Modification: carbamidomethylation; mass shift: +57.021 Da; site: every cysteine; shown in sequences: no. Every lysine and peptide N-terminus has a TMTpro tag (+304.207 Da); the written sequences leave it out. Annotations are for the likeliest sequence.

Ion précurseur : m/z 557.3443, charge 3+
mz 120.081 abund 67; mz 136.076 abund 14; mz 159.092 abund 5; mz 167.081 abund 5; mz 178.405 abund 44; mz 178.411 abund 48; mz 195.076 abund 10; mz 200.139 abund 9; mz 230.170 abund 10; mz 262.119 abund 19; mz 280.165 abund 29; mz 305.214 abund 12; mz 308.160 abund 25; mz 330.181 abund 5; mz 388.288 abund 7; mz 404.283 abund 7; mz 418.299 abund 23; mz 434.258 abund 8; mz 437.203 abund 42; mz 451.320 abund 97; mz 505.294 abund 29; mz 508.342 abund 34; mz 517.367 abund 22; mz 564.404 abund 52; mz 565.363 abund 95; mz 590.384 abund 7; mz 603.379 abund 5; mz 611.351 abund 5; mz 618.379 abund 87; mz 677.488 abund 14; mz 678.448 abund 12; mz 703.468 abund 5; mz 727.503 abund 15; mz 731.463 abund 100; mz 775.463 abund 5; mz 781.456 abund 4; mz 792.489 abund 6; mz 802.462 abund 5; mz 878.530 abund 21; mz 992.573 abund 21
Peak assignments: 451.32 y1 +K, 508.34 y2 +G, 565.36 y3 +G, 678.45 y4 +L, 792.49 y5 +N, 434.26 b1 +E, 505.29 b2 +A, 618.38 b3 +L, 731.46 b4 +L, 878.53 b5 +F, 992.57 b6 +N, 775.46 y5-NH3, 590.38 a3, 703.47 a4, 262.12 int. FN, 120.08 imm F, 305.21 whole tag
Top candidate: EALLFNLGGK - high, 99%
Modified residues: only the fixed ones; Monoisotopic mass: 1669.0060 Da; Mass error: +3.0 ppm; Intensity explained: 61%; Bonds covered: 9 of 9; Organism: Homo sapiens; Order not shown by the fragments: none

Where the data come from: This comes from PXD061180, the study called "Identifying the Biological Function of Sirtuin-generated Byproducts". This sample is of Homo sapiens origin. Recorded for this sample: strain: HCT116; material: cell lysate; extract: soluble fraction after 48-58 °C heat gradient; multiplexed treatments: water control, O-acetyl-ADP-ribose, ADP-ribose, nicotinamide, NAD, AMP (1 mM each). The enzyme used for digestion was trypsin. Which instrument and fragmentation? Orbitrap Fusion Lumos and HCD.